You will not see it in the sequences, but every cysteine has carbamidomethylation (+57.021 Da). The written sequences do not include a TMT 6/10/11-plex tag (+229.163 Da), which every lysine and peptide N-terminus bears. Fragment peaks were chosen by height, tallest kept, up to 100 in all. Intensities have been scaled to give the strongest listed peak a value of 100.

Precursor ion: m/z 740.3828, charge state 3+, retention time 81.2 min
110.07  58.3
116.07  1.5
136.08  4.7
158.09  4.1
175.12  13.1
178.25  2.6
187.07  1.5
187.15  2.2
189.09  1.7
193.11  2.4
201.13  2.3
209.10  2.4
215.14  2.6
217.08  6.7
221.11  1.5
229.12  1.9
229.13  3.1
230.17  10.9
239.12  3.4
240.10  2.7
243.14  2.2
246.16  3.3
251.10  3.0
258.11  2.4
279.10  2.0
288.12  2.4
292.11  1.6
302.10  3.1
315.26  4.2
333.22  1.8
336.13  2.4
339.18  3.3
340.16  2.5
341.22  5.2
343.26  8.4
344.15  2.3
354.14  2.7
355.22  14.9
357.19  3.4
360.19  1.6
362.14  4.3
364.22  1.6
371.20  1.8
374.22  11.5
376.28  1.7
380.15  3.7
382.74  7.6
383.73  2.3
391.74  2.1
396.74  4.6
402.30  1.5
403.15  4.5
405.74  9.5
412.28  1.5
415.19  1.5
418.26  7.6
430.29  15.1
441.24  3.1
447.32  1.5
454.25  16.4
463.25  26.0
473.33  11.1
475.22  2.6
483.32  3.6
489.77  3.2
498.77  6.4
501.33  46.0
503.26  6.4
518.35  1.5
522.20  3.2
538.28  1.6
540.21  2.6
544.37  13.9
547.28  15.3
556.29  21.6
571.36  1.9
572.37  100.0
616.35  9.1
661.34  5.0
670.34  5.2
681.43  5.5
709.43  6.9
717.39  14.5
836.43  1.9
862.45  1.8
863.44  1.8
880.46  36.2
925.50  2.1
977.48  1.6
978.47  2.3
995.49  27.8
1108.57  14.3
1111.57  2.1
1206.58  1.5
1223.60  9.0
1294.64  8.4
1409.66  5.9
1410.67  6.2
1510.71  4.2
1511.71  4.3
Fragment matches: 110.07 H immonium, 136.08 Y immonium, 158.09 y1-NH3, 175.12 y1, 187.07 int(DA), 187.15 int(TL-CO), 189.09 int(TD-CO), 201.13 int(DI-CO), 209.10 int(AH), 215.14 int(TL), 217.08 int(TD), 221.11 int(HT-H2O), 229.12 int(DI), 229.13 y2-NH3, 230.17 whole tag, 239.12 int(HT), 240.10 int(EQ-H2O), 243.14 int(LE), 246.16 y2, 251.10 int(DY-CO), 258.11 int(EQ), 279.10 int(DY), 288.12 int(TDA), 302.10 int(DAD), 315.26 a1, 336.13 int(HTD-H2O), 343.26 b1, 344.15 int(DID), 354.14 int(HTD), 355.22 b5^2, 357.19 y3-NH3, 362.14 int(DYT-H2O), 371.20 int(LEQ), 374.22 y3, 380.15 int(DYT), 396.74 b6-H2O^2, 402.30 a2, 403.15 int(TDAD), 405.74 b6^2, 412.28 b2-H2O, 415.19 int(DADI), 430.29 b2, 454.25 b7-H2O^2, 463.25 b7^2, 473.33 a3, 483.32 b3-H2O, 489.77 b8-H2O^2, 498.77 b8^2, 501.33 b3, 503.26 y4, 544.37 a4, 547.28 b9-H2O^2, 556.29 b9^2, 572.37 b4, 616.35 y5, 661.34 b11-H2O^2, 670.34 b11^2, 681.43 a5, 709.43 b5, 717.39 y6, 862.45 y7-H2O, 863.44 y7-NH3, 880.46 y7, 925.50 b7, 977.48 y8-H2O, 978.47 y8-NH3, 995.49 y8, 1108.57 y9, 1111.57 b9, 1206.58 y10-NH3, 1223.60 y10, 1294.64 y11, 1409.66 y12, 1410.67 y12 iso1, 1510.71 y13, 1511.71 y13 iso1
Shortlist:
* LSAAHTDADIDYTLEQAR	firm, 99%
Formula: C92[13C]4H152N25[15N]O34
Calculated mass: 2218.1069 Da
Precursor mass error: +8.9 ppm
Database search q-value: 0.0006
Protein match: Glutamate-1-semialdehyde 2,1-aminomutase (hemL, B8G2L6)
Protein's organism: Desulfitobacterium hafniense
Observed mass: 2218.127 Da
Termini: one end was not made by the enzyme

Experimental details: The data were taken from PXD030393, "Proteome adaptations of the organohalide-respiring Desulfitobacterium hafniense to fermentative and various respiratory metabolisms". The sample analysed here came from Desulfitobacterium hafniense DCB-2. Sample conditions: strain: DCB-2; material: cells; extract: OFF-Gel peptide fraction; fraction: 01. Protein cleavage by trypsin. The mass spectrometer used was Orbitrap Fusion Lumos, with HCD as the fragmentation method.